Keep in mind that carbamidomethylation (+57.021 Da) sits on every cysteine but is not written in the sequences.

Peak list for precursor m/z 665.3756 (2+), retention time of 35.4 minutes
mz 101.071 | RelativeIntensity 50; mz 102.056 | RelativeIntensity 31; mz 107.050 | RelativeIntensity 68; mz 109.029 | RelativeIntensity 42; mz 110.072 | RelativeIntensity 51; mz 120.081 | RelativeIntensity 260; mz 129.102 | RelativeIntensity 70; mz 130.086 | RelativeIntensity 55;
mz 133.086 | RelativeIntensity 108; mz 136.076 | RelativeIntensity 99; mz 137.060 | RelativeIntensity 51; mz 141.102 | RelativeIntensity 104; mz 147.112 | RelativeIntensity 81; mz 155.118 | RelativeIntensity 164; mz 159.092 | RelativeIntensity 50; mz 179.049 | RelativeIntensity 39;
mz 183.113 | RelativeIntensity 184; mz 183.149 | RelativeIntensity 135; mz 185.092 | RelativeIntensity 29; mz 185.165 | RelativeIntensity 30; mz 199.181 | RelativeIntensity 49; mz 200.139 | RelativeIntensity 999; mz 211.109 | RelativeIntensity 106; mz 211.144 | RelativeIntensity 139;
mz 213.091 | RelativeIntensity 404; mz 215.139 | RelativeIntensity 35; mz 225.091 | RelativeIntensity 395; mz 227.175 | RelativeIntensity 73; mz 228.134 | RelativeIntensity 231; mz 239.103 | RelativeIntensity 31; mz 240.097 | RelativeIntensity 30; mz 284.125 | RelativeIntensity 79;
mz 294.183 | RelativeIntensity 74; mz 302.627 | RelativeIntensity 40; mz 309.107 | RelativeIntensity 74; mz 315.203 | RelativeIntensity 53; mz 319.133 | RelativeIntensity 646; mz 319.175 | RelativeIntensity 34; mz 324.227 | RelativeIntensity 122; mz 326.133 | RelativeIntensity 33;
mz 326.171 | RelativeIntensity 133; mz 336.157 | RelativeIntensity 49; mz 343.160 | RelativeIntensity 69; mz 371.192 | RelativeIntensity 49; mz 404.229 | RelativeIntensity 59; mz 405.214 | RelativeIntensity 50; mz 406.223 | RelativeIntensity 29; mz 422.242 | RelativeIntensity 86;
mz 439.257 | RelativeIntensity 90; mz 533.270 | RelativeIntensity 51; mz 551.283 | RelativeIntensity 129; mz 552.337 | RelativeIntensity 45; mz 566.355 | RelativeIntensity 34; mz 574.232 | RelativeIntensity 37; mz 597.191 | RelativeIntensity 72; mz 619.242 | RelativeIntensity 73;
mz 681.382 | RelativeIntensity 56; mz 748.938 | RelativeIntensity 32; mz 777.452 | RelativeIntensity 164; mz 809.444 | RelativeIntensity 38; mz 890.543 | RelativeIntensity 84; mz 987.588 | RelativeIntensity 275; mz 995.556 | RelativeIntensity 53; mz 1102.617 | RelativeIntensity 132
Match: NIDPLLLEQFK (0.99)
Modified residues: none
Molecular formula: C62H100N14O18
Monoisotopic mass: 1328.7340 Da
Matched intensity: 49%
Bond coverage: 8 of 10
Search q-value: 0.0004
From protein: 40S ribosomal protein S8 (PF3D7_1408600, Q8IM10)
Organism: Plasmodium falciparum
Fragment ions: 101.071 Q immonium; 102.056 E immonium; 120.081 F immonium; 129.102 y1-H2O; 130.086 y1-NH3; 147.112 y1; 200.139 a2; 211.109 b2-NH3; 228.134 b2; 294.183 y2; 324.227 internal-PLL; 326.133 b3-NH3; 326.171 internal-IDP; 343.160 b3; 371.192 internal-LEQ; 404.229 y3-H2O; 405.214 y3-NH3; 422.242 y3; 439.257 internal-IDPL; 533.270 y4-H2O; 551.283 y4; 566.355 internal-PLLLE; 777.452 y6; 890.543 y7; 987.588 y8; 1102.617 y9

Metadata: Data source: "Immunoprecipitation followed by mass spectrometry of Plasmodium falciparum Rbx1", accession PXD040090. The sample was prepared from Plasmodium falciparum 3D7. Recorded for this sample: treatment: Myc-Trap immunoprecipitation; extract: anti-Myc immunoprecipitate eluate. Digestion: trypsin. MS instrument: Q Exactive HF | fragmentation: HCD.